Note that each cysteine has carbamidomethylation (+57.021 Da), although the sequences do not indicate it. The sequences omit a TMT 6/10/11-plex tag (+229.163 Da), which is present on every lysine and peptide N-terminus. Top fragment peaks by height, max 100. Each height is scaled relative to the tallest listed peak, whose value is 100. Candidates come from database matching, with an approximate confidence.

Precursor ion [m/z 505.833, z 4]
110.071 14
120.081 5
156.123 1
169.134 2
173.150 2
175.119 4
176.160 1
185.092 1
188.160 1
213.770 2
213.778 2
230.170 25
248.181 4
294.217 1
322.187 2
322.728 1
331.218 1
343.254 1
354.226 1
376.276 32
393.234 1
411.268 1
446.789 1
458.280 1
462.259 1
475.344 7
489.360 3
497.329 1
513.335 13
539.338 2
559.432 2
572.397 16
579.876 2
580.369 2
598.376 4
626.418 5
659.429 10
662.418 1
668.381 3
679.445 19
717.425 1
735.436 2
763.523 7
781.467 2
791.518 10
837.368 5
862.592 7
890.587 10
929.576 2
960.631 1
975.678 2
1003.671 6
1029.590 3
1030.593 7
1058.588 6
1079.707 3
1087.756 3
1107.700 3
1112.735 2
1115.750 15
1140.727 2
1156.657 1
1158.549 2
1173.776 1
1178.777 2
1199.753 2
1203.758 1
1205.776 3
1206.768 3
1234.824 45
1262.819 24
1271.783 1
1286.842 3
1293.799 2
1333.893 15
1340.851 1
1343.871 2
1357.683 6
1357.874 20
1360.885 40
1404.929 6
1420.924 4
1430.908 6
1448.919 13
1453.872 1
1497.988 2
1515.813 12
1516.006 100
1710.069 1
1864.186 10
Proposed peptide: KKGNFVSPVK (very high, 99%)
Formula: C83[13C]16H166N18[15N]4O21
Calculated monoisotopic mass: 2019.3016 Da
Backbone bonds with an ion: 7 of 9
From protein: Pro-cathepsin H (CTSH, P09668)
Taxon: Homo sapiens
Order not fixed by the main ion series: K2-N4
Ion assignments: 120.081 immonium F, 230.170 whole tag, 294.217 b1(2+), 376.276 y1, 475.344 y2, 559.432 a1, 572.397 y3, 659.429 y4, 1087.756 a4, 1115.750 b4, 1234.824 a5, 1262.819 b5, 1343.871 b6-H2O, 1420.924 a7, 1430.908 b7-H2O, 1448.919 b7

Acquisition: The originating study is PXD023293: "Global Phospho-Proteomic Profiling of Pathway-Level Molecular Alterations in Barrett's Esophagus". The biological material was derived from Homo sapiens. Conditions of this sample: material: esophageal biopsy; multiplexed: Barrett's esophagus, paired adjacent normal and non-Barrett's control biopsies. Proteolytic enzyme: trypsin. The peptides were measured on Q Exactive HF-X. Peaks come from MaxQuant's processed lists, in which most multiply charged fragments are given as 1+.